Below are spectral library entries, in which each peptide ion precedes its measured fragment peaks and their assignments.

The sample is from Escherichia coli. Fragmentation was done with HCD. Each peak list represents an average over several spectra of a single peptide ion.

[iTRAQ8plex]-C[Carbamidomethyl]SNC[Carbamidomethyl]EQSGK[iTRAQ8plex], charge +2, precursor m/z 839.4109
141.093:12
141.103:8
143.102:28
145.101:29
145.111:8
147.110:13
163.099:8
163.112:11
165.118:7
166.104:10
201.184:100
203.185:14
205.191:16
219.193:60
221.195:27
223.202:15
270.681:7
305.211:28 (intact tag)
323.222:28
348.253:28
374.233:30
451.316:25 (y1)
465.242:30 (b1)
508.334:29 (y2)
552.269:12 (b2)
595.370:38 (y3)
666.315:12 (b3)
677.731:7
798.348:9 (a4)
826.341:14 (b4)
955.378:15 (b5)
1227.499:12 (b8)
1356.590:10
1373.610:84
1374.589:43
1460.612:11
1463.295:9
Confidence: secure, 99%

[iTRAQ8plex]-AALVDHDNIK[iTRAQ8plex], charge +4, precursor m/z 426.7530
110.072:57 (imm(H))
139.088:8
141.103:5
143.101:10
145.101:12
145.111:6
147.110:9
148.092:5
149.118:7
152.608:5
153.110:100
157.135:10
163.100:7
163.112:6
165.119:5
166.103:14
175.120:7
188.153:5
201.185:31
203.185:9
205.192:11
219.195:21
221.196:6
223.202:7
225.100:6
253.095:25
304.230:6
305.211:15 (intact tag)
368.123:8 (int(DHD))
376.250:51 (b1)
419.292:5 (a2)
447.288:26 (b2)
451.319:38 (y1)
465.772:6 (y5++)
513.783:9 (b7++)
560.373:8 (b3)
564.403:5 (y2)
678.448:5 (y3)
774.469:7 (b5)
793.477:6 (y4)
Confidence: secure, 99%